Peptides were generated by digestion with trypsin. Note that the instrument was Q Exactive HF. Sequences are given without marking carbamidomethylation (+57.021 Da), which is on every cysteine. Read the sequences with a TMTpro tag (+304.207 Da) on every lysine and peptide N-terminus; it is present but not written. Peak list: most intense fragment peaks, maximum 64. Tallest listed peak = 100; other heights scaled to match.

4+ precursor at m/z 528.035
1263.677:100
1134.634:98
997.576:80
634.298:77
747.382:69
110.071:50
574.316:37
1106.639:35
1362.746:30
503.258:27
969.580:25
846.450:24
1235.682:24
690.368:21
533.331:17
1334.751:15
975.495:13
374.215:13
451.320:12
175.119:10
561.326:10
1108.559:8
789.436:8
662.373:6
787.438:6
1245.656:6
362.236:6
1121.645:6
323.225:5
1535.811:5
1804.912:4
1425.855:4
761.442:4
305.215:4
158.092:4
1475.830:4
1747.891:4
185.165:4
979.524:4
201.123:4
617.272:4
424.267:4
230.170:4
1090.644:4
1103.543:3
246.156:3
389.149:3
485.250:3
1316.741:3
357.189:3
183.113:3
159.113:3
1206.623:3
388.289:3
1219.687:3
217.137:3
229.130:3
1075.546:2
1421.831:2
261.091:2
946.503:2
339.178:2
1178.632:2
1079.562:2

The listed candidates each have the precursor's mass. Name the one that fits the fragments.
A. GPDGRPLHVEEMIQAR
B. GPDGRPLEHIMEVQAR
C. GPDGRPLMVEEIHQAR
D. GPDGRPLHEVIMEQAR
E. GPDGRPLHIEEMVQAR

Candidate D. Tally of matched b and y ions: 13 for A, 11 for B, 9 for C, 18 for D and 11 for E.

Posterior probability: 0.99
Interpreted peaks: 110.071 -> immonium H, 158.092 -> y1-NH3, 175.119 -> y1, 229.130 -> y2-NH3, 246.156 -> y2, 261.091 -> internal-ME, 305.215 -> tag ion, 357.189 -> y3-NH3, 362.236 -> b1, 374.215 -> y3, 389.149 -> internal-MEQ, 424.267 -> internal-GRPL, 485.250 -> y4-H2O, 503.258 -> y4, 574.316 -> b3, 617.272 -> y5-NH3, 634.298 -> y5, 747.382 -> y6, 787.438 -> b5, 846.450 -> y7, 969.580 -> a7, 975.495 -> y8, 997.576 -> b7, 1106.639 -> a8, 1134.634 -> b8, 1235.682 -> a9, 1245.656 -> b9-H2O, 1263.677 -> b9, 1334.751 -> a10, 1362.746 -> b10, 1475.830 -> b11, 1535.811 -> y13, 1747.891 -> y15